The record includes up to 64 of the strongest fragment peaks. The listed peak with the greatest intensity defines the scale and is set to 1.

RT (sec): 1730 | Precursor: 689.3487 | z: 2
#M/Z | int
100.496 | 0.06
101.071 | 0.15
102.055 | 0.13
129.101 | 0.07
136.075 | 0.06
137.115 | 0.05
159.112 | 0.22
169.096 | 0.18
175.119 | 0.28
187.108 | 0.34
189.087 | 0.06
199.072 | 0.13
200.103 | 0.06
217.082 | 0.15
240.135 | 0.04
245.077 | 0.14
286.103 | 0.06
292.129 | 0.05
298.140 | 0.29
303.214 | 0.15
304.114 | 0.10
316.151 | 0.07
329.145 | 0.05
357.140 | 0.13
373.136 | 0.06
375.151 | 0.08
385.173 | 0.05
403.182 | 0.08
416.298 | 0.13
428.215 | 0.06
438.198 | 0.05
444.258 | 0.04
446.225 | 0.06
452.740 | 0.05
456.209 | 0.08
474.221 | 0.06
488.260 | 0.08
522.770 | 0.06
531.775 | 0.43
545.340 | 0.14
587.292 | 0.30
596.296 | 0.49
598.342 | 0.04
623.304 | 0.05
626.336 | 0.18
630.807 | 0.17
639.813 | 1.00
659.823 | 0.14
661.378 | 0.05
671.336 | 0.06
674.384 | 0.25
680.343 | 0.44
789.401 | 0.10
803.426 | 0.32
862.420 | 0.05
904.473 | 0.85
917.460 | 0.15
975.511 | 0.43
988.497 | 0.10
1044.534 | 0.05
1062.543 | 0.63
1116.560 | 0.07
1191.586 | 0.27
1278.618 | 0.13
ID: VSESATEEEIKR - near certain, 99%
Calculated mass: 1376.6783 Da; Matched intensity: 81%; Backbone bonds with an ion: 11 of 11; Order taken from the database: none
Interpreted peaks: immonium E 102.055, a2 159.112, b2-H2O 169.096, y1 175.119, b2 187.108, int SE-CO 189.087, int SE-H2O 199.072, int SE 217.082, int SES-H2O 286.103, b3-H2O 298.140, y2 303.214, int SES 304.114, b3 316.151, int SESA 375.151, b4-H2O 385.173, b4 403.182, y3 416.298, a5 446.225, y7 2+ 452.740, b5-H2O 456.209, b5 474.221, y8 2+ 488.260, y9-H2O 2+ 522.770, y9 2+ 531.775, y4 545.340, y10-H2O 2+ 587.292, y10 2+ 596.296, y11-H2O 2+ 630.807, y11 2+ 639.813, y5 674.384, precursor-H2O 2+ 680.343, y6 803.426, y7 904.473, y8 975.511, y9-H2O 1044.534, y9 1062.543, y10 1191.586, y11 1278.618

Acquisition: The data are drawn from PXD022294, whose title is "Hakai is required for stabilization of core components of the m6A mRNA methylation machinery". The sample was sourced from Drosophila melanogaster. Cleaved with trypsin. Tandem mass spectra were obtained on Q Exactive Plus by means of HCD fragmentation.